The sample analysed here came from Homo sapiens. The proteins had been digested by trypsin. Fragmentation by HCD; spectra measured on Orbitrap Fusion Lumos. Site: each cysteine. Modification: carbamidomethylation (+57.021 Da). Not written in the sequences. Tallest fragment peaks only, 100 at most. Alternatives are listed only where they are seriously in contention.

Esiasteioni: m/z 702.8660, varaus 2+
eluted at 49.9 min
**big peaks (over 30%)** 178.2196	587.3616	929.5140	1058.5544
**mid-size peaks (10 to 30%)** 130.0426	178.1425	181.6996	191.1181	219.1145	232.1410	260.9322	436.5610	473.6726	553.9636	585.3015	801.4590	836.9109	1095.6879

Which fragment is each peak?
y2+ 232.1410, y4+ 587.3616, y6+ 801.4590, y7+ 929.5140, y8+ 1058.5544, b2+ 219.1145, y9-NH3++ 585.3015, a2+ 191.1181

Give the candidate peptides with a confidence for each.
AFQEQVDK(gg)LGR
Match confidence: secure, 99%